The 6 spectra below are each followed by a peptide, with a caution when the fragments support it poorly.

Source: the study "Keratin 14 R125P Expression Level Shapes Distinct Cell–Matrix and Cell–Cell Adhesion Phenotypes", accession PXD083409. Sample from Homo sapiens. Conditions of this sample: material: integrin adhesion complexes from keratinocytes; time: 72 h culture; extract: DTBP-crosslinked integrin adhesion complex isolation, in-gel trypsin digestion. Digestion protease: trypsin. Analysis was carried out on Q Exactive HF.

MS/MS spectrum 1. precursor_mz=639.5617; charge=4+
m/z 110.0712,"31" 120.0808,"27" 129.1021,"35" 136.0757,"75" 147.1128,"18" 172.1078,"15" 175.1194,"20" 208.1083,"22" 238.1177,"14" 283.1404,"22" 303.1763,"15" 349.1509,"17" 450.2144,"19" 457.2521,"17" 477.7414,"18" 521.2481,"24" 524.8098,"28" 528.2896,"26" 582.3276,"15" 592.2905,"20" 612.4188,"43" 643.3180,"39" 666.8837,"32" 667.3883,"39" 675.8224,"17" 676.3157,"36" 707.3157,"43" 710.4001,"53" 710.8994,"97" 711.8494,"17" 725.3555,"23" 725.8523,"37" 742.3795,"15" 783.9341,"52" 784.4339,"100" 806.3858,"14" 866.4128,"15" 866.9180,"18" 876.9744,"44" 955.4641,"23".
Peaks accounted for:
mz,ion
110.0712,immonium H
120.0808,immonium F
175.1194,y(1)
208.1083,b(2)-18
303.1763,y(3)
450.2144,y(4)
457.2521,y(5)-64
477.7414,b(8)-18^2+
521.2481,y(5)
528.2896,y(6)-64
592.2905,y(6)
643.3180,y(7)-64
707.3157,y(7)
806.3858,y(8)
866.9180,b(15)-17^2+
955.4641,b(8)-17
Peptide call: QPQFISRDWHGVP(ox)GQVDAAM(ox)AGR
Confidence: 0.30
Close rivals: QPQFISRDW(ox)HGVPGQVDAAM(ox)AGR (confidence 0.05)
Measured neutral mass: 2554.218 Da

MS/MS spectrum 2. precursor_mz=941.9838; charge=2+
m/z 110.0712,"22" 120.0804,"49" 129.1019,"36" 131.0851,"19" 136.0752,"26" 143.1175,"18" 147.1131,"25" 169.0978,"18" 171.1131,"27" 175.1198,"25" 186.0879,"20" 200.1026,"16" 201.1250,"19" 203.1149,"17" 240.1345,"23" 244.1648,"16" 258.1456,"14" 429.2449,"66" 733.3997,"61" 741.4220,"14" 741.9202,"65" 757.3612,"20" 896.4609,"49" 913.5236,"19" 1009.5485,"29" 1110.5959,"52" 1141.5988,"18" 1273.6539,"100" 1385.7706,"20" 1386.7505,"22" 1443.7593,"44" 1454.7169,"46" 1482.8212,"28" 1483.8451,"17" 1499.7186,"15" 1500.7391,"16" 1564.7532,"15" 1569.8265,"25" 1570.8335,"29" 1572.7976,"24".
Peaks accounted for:
mz,ion
110.0712,immonium H
143.1175,a(2)
171.1131,b(2)
175.1198,y(1)
240.1345,b(3)-18
258.1456,b(3)
896.4609,y(7)-18
1141.5988,y(9)
1454.7169,y(12)
Peptide call: IGSVAPDTINNHVKTC(cam)R via the M+1 peak
Confidence: 0.75
Measured neutral mass: 1881.953 Da (M+1 peak)

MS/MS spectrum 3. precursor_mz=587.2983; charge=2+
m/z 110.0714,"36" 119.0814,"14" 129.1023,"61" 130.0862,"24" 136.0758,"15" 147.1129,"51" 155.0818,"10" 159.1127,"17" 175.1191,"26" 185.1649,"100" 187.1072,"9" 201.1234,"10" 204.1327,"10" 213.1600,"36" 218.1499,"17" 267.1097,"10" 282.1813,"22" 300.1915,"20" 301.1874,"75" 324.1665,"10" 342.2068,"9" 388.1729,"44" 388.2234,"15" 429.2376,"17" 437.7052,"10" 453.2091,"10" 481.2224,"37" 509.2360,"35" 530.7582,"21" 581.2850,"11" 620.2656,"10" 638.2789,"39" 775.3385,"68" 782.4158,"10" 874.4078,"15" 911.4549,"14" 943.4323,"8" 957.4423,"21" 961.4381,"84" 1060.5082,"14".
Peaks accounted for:
mz,ion
110.0714,immonium H
129.1023,y(1)-18
130.0862,y(1)-17
147.1129,y(1)
159.1127,int VS-28
185.1649,a(2)
187.1072,int VS
213.1600,b(2)
267.1097,int HE
282.1813,b(3)-18
300.1915,b(3)
324.1665,int SVH
388.1729,y(6)^2+
437.7052,y(7)^2+
453.2091,int SVHE
481.2224,y(8)^2+
509.2360,y(4)
530.7582,y(9)^2+
620.2656,y(5)-18
638.2789,y(5)
775.3385,y(6)
874.4078,y(7)
943.4323,y(8)-18
961.4381,y(8)
1060.5082,y(9)
Peptide call: LVSVHESGW(diox)K
Confidence: 0.85
Explained intensity: 74%; Measured neutral mass: 1172.582 Da

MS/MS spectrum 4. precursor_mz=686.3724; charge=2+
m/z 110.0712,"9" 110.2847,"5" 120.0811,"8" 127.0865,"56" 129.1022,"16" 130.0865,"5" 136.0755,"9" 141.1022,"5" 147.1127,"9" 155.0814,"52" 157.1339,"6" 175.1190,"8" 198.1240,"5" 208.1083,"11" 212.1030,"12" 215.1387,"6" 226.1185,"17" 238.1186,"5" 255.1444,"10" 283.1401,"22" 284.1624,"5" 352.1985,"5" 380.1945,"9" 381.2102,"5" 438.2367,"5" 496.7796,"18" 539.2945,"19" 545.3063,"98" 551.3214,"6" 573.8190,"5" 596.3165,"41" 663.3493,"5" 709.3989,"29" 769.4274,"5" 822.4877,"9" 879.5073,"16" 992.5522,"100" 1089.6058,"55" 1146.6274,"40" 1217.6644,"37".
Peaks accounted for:
mz,ion
127.0865,a(2)
155.0814,b(2)
175.1190,y(1)
198.1240,a(3)
208.1083,b(3)-18
226.1185,b(3)
255.1444,y(2)-17
283.1401,b(4)
284.1624,int P(ox)GL
352.1985,a(5)
380.1945,b(5)
496.7796,y(10)^2+
539.2945,y(5)
545.3063,y(11)^2+
551.3214,int PP(ox)GLLG
573.8190,y(12)^2+
596.3165,y(6)
663.3493,b(8)
709.3989,y(7)
822.4877,y(8)
879.5073,y(9)
992.5522,y(10)
1089.6058,y(11)
1146.6274,y(12)
1217.6644,y(13)
Peptide call: GPAGPP(ox)GLLGPP(ox)GPR
Confidence: 0.70
Measured neutral mass: 1370.730 Da

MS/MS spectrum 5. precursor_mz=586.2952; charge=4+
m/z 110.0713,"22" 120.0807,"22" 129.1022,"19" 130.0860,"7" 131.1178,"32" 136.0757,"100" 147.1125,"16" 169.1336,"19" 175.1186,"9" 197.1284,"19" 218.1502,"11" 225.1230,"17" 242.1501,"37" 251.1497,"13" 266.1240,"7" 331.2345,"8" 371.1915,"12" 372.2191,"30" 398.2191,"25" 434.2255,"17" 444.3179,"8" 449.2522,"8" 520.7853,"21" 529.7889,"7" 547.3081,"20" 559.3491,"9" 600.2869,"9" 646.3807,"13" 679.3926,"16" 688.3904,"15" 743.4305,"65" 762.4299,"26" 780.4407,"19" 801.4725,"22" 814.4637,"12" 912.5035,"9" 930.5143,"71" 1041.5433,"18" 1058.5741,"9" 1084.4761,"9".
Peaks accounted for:
mz,ion
110.0713,immonium H
120.0807,immonium F
175.1186,y(1)
225.1230,b(2)-17
242.1501,b(2)
1084.4761,y(8)
Peptide call: LQGAHLTSILSHEEQM(diox)FVNR
Confidence: 0.40
Measured neutral mass: 2341.152 Da

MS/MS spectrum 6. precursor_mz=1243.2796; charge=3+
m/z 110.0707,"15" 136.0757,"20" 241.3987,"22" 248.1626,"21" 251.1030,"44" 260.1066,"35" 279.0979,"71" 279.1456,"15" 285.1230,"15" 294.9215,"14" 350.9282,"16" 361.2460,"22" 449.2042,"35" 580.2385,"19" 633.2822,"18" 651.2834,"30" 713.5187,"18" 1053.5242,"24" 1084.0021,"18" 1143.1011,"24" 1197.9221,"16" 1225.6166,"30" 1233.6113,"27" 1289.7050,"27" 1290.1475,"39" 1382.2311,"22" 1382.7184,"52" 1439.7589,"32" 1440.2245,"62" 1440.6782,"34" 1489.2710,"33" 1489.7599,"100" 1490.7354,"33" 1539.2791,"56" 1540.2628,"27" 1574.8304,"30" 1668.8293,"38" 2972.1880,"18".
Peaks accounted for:
mz,ion
136.0757,immonium Y
248.1626,y(2)
251.1030,a(2)
260.1066,int C(cam)V
279.0979,b(2)
361.2460,y(3)
449.2042,b(4)
580.2385,b(5)
633.2822,b(6)-18
651.2834,b(6)
1053.5242,y(18)^2+
1233.6113,y(21)^2+
1290.1475,y(22)^2+
1382.7184,y(24)^2+
1440.2245,y(25)^2+
1489.7599,y(26)^2+
1539.2791,y(27)^2+
1668.8293,y(30)^2+
Peptide call: DYIGMAVVDGQLTC(cam)VYN(deam)LGDREAELQVDQILTK
Confidence: 0.50
Close rivals: DYIGMAVVDGQLTC(cam)VYNLGDREAELQ(deam)VDQILTK (confidence 0.15); DYIGMAVVDGQLTC(cam)VYNLGDREAELQVDQ(deam)ILTK (confidence 0.10)
Measured neutral mass: 3726.817 Da